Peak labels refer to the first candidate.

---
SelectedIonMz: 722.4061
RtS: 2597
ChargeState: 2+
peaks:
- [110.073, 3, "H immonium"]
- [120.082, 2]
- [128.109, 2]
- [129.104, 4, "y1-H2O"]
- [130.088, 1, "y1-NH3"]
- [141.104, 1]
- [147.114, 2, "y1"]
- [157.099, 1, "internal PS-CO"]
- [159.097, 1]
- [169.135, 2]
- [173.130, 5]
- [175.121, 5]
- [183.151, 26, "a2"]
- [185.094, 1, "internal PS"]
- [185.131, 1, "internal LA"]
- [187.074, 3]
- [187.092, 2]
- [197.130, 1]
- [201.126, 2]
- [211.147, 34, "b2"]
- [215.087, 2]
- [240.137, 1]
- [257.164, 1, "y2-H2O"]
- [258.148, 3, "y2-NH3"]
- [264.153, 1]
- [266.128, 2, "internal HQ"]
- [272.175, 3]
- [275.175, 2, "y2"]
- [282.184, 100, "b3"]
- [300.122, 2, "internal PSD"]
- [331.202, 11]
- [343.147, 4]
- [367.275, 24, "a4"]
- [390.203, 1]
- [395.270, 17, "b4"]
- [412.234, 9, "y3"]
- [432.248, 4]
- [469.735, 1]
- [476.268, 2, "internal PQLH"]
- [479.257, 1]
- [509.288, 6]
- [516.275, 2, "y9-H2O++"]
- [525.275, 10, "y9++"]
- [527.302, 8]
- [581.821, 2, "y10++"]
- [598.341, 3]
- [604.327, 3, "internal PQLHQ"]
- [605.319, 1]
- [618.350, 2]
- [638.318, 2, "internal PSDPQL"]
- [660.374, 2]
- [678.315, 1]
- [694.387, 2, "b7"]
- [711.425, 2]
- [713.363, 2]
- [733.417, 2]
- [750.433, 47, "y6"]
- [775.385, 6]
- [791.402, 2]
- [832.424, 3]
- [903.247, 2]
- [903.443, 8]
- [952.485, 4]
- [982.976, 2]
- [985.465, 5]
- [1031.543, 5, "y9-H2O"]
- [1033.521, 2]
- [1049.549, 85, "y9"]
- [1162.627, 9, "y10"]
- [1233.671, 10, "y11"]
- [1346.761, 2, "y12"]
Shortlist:
1. PLALPSDPQLHQK (99%)
PTMs: none
Molecular formula: C65H106N18O19
Error: +6.6 ppm
Organism: Homo sapiens
Observed mass: 1442.798 Da
Order not shown by the fragments: P5-D7, P8-L10

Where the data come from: Taxon: Homo sapiens. Dissociation method: HCD.